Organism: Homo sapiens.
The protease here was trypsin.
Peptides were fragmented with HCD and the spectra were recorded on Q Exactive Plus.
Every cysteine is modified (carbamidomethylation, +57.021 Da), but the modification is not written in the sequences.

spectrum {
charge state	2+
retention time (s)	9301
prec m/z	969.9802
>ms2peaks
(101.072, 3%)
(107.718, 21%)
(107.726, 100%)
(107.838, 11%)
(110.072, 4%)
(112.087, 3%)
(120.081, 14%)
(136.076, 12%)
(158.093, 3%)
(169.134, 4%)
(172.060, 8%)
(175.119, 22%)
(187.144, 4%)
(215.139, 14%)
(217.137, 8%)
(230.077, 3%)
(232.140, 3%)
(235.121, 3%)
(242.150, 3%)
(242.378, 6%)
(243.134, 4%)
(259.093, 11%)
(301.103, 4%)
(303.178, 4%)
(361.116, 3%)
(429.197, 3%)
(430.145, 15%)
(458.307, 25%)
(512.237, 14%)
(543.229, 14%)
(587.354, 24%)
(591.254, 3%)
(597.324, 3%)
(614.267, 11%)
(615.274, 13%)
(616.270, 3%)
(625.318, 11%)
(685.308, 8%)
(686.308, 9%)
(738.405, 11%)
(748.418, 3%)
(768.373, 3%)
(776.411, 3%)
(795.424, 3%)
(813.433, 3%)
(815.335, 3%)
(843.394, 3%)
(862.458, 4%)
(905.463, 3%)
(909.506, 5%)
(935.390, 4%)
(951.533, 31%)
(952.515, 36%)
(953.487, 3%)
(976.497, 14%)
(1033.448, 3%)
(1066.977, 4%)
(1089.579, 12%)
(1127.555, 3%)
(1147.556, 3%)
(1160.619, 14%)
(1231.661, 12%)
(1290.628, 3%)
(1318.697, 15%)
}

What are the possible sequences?
#1 LMNDFSAALNNFQAVQR (prob. 99%)

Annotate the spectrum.
175.119 (y1); 1318.697 (y12); 976.497 (y8); 120.081 (immonium F); 1160.619 (y10); 1089.579 (y9); 1231.661 (y11); 217.137 (a2); 862.458 (y7); 303.178 (y2); 158.093 (y1-NH3); 748.418 (y6); 101.072 (immonium Q); 112.087 (immonium R-NH3)

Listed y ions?
y1, y2, y6, y7, y8, y9, y10, y11 and y12.

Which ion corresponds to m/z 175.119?
Peak m/z 175.119 -> y1: the last residue (R), charge 1+.